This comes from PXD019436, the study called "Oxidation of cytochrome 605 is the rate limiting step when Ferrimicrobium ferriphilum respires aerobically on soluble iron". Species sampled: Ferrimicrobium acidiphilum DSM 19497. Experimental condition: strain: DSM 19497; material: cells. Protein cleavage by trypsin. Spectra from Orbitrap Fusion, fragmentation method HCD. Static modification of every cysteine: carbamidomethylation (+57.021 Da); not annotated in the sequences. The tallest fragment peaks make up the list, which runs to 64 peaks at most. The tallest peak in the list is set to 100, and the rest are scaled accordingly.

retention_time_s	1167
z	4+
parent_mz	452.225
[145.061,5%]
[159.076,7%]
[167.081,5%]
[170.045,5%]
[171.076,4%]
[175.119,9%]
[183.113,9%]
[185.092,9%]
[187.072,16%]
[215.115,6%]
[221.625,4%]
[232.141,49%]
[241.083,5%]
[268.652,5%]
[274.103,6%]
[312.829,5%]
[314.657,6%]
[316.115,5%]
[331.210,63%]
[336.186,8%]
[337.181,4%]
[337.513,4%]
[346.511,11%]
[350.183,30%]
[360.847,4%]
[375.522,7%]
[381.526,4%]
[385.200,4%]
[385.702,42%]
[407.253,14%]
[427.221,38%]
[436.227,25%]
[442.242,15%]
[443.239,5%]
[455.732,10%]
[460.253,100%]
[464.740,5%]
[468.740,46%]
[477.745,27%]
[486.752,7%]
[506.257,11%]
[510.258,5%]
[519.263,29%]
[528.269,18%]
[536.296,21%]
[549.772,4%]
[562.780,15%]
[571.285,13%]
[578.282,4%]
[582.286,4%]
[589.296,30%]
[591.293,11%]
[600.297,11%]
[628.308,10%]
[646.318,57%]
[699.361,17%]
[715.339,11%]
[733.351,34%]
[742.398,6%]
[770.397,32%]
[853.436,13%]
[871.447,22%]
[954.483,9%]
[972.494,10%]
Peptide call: RLHEYATTTSGEEVGR - 0.99
Mods: none
Formula: C75H120N24O28
Calculated mass: 1804.8704 Da
Protein: ATP synthase subunit alpha (atpA, A0A0D8FX63)
Observed mass: 1804.871 Da
Residues whose order the peaks leave open: R1-H3
Explained peaks: 145.061 [int. SG]; 159.076 [int. GE-CO]; 175.119 [y1]; 187.072 [int. GE]; 215.115 [y2-NH3]; 221.625 [y4-H2O 2+]; 232.141 [y2]; 268.652 [b4 2+]; 274.103 [int. SGE]; 314.657 [y6-H2O 2+]; 316.115 [int. GEE]; 331.210 [y3]; 350.183 [b5 2+]; 385.702 [b6 2+]; 407.253 [b3]; 427.221 [b7-H2O 2+]; 436.227 [b7 2+]; 442.242 [y4-H2O]; 460.253 [y4]; 477.745 [b8-H2O 2+]; 486.752 [b8 2+]; 528.269 [b9-H2O 2+]; 536.296 [b4]; 571.285 [y5-H2O]; 589.296 [y5]; 600.297 [b11-H2O 2+]; 628.308 [y6-H2O]; 646.318 [y6]; 699.361 [b5]; 715.339 [y7-H2O]; 733.351 [y7]; 742.398 [a6]; 770.397 [b6]; 853.436 [b7-H2O]; 871.447 [b7]; 954.483 [b8-H2O]; 972.494 [b8]